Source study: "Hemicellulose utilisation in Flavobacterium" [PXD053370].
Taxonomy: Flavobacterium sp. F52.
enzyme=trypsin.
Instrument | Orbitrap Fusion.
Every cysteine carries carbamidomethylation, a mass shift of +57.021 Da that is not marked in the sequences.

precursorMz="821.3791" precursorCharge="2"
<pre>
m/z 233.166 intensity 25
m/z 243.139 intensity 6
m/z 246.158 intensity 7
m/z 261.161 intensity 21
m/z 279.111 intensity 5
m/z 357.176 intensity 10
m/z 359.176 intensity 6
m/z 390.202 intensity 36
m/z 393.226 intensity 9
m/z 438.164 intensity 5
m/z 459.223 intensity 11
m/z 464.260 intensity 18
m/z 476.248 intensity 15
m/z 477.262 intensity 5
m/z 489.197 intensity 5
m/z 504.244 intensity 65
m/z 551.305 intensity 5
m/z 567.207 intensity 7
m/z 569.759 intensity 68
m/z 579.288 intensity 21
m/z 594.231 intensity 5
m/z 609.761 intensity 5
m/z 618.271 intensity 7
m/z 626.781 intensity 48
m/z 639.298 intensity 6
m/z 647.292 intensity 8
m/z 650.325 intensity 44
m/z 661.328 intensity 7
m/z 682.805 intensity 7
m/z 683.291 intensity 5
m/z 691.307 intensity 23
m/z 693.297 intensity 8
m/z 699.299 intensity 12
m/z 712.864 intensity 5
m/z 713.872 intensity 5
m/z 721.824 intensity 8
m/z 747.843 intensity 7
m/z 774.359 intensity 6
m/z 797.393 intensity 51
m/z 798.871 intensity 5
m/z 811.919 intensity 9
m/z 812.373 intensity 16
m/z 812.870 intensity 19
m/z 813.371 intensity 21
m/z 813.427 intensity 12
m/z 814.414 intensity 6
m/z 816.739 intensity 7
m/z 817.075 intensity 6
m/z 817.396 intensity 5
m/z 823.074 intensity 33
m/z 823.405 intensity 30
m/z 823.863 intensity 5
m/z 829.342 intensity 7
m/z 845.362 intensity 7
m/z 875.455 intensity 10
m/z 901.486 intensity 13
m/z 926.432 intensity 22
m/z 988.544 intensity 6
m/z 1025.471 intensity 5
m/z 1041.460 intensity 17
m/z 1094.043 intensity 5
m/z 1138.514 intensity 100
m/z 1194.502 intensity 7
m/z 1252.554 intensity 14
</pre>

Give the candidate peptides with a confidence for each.
FLENPDEFADAFAR
Chance of being right: 0.99

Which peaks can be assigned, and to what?
  233.166 a2
  246.158 y2
  261.161 b2
  357.176 internal-LEN
  390.202 b3
  393.226 y3
  464.260 y4
  476.248 a4
  489.197 internal-PDEF
  504.244 b4
  569.759 y10²⁺
  579.288 y5
  618.271 y11-NH3²⁺
  626.781 y11²⁺
  650.325 y6
  691.307 y12²⁺
  699.299 b6-NH3
  747.843 y13²⁺
  797.393 y7
  812.373 precursor-H2O²⁺
  812.870 precursor-NH3²⁺
  813.371 precursor-NH3²⁺ M+1
  845.362 b7
  926.432 y8
  1041.460 y9
  1138.514 y10
  1252.554 y11

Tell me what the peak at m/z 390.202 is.
Ion: b3. m/z: 390.202. Corresponds to the first 3 residues (FLE), charge 1+.

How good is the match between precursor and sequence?
theoretical_mz=821.3808; error=-2.1 ppm.

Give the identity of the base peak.
Ion: y10. m/z: 1138.514. Corresponds to the last 10 residues (PDEFADAFAR), charge 1+.

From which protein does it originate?
Catalase-peroxidase (katG, A0ABY0LPS5, Flavobacterium anhuiense), residues 414 to 427.